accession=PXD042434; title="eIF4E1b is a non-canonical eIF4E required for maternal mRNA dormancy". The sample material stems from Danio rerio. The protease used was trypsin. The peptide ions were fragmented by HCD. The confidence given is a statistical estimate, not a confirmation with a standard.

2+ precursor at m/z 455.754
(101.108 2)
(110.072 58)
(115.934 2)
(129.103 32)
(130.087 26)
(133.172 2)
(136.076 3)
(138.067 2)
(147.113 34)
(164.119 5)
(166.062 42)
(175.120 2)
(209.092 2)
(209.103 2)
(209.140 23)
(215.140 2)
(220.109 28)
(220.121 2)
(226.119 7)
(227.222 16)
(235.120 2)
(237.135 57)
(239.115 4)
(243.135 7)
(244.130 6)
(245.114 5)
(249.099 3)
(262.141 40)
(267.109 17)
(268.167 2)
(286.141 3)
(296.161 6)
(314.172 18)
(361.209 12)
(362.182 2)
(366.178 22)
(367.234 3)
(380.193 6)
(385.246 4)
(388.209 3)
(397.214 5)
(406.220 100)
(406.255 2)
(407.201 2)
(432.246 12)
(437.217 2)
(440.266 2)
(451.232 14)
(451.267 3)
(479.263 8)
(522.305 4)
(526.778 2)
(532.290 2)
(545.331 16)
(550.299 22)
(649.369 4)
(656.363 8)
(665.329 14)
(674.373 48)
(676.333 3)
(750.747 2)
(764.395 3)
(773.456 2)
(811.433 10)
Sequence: VHELAVDK
Posterior probability: 0.99
Elemental formula: C40H67N11O13; Backbone bonds with an ion: 7 of 7; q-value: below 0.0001; Source protein: Intermembrane lipid transfer protein VPS13C isoform X1 (vps13c, A0A8M9P9K9); Species: Danio rerio; Neutral mass: 909.493 Da; Stretches of unproven order: none
Peaks accounted for:
101.108	immonium K
110.072	immonium H
129.103	y1-H2O+
130.087	y1-NH3+
147.113	y1+
209.140	a2+
215.140	internal EL-CO
237.135	b2+
239.115	internal HE-CO
243.135	internal EL
244.130	y2-H2O+
245.114	y2-NH3+
249.099	internal HE-H2O
262.141	y2+
267.109	internal HE
286.141	internal AVD
296.161	internal ELA-H2O
314.172	internal ELA
361.209	y3+
362.182	internal HEL-H2O
366.178	b3+
380.193	internal HEL
397.214	y7-H2O++
406.220	y7++
432.246	y4+
451.232	internal HELA
451.267	a4+
479.263	b4+
522.305	a5+
532.290	b5-H2O+
545.331	y5+
550.299	b5+
649.369	b6+
656.363	y6-H2O+
674.373	y6+
764.395	b7+
811.433	y7+